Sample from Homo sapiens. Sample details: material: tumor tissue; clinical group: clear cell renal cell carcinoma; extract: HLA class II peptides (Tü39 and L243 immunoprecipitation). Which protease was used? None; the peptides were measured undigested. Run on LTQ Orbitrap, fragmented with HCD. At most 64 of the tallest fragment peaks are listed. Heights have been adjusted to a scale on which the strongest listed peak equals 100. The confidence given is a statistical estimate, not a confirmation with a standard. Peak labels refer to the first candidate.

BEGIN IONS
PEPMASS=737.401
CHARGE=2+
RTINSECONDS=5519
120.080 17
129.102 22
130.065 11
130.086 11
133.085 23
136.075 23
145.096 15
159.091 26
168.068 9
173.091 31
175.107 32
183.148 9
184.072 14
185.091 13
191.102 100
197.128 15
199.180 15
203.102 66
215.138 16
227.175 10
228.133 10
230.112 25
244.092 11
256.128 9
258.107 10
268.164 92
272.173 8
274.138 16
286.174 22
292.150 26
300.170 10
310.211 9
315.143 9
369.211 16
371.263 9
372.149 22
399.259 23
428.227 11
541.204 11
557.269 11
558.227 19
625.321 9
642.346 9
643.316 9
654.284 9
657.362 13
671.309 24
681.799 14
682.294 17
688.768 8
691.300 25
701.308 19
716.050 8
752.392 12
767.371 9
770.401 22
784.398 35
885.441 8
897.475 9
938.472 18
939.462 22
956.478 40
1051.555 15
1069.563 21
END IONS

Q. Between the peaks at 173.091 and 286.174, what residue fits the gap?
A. A difference of 113.083 is observed; it matches leucine or isoleucine (L/I), residue mass 113.084.

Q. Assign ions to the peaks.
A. 191.102 is y2, 292.150 is y3, 173.091 is b2, 286.174 is b3, 399.259 is b4, 642.346 is b6, 770.401 is b7, 956.478 is b8, 1069.563 is b9, 274.138 is y3-H2O, 268.164 is b3-H2O, 625.321 is b6-NH3, 752.392 is b7-H2O, 938.472 is b8-H2O, 939.462 is b8-NH3, 1051.555 is b9-H2O, 145.096 is a2, 371.263 is a4, 175.107 is int TT-CO, 185.091 is int TT-H2O, 197.128 is int TL-H2O, 199.180 is int LI-CO, 203.102 is int TT, 215.138 is int TL, 227.175 is int LI, 228.133 is int IN, 230.112 is int EQ-CO, 244.092 is int NE, 258.107 is int EQ, 272.173 is int WL-CO, 300.170 is int WL, 315.143 is int QW, 372.149 is int NEQ, 428.227 is int QWL, 557.269 is int EQWL, 558.227 is int NEQW, 159.091 is imm W

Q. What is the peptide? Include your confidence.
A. ATLINEQWLLTTA (99%)

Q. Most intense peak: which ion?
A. The signal at m/z 191.102 corresponds to y2, namely the last 2 residues (TA), charge 1+.

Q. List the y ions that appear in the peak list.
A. y2 and y3.